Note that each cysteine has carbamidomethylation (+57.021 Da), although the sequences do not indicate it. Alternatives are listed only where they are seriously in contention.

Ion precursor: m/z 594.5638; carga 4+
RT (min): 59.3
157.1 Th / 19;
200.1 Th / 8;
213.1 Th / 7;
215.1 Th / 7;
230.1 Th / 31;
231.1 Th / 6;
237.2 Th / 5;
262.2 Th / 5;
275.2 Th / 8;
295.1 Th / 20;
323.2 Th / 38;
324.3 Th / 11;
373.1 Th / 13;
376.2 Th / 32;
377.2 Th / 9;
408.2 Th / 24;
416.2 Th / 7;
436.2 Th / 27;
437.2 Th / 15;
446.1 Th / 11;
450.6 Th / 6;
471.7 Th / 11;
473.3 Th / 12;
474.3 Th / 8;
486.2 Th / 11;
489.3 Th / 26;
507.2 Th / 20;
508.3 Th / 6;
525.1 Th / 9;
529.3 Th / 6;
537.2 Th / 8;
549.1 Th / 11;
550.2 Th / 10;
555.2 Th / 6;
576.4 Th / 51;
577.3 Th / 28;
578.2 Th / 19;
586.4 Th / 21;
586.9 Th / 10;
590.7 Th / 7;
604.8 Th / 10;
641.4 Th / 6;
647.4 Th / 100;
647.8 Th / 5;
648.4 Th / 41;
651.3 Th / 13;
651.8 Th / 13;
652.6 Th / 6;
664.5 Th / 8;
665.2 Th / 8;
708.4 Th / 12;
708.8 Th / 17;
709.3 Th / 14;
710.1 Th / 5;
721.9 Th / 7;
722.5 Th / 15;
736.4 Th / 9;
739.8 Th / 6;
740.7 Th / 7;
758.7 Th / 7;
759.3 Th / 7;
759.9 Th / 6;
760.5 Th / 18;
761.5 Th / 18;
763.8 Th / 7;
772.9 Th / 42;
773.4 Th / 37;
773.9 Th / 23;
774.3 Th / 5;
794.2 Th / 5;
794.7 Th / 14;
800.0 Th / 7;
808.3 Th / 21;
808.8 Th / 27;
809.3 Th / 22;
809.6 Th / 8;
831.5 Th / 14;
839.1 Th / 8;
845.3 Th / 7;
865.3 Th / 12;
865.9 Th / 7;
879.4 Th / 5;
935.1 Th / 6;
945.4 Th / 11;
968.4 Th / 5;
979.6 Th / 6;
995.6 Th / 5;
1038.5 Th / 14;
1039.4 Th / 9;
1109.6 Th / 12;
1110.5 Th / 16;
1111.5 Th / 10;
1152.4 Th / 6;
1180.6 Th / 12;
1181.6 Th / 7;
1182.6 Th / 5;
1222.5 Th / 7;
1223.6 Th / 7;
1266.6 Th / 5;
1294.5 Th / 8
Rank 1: AGGHIAAPRNPEEN[Deamidated]EAIASITKK
Est. probability: 55%
Other contenders: AGGHIAAPRN[Deamidated]PEENEAIASITKK (prob. 30%); none of these (prob. 15%)
Protein: Pulmonary surfactant-associated protein A (Sftpa1, P35242); Position in protein: 158-180; Taxon: Mus musculus
Assignments, assuming the first:
* 275.2 = y2
* 295.1 = a4
* 323.2 = b4
* 376.2 = y3
* 377.2 = y3 M+1
* 408.2 = a5
* 436.2 = b5
* 473.3 = b10++
* 489.3 = y4
* 507.2 = b6
* 508.3 = b6 M+1
* 576.4 = y5
* 586.4 = b12++
* 647.4 = y6
* 651.3 = b13++
* 708.8 = b14++
* 760.5 = y7
* 772.9 = y14++ or b15++
* 808.8 = b16++
* 831.5 = y8 or b9
* 945.4 = b10

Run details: The biological material was derived from Mus musculus. Peptides were generated by digestion with trypsin. MS2 resolution: low (0.5 m/z tolerance).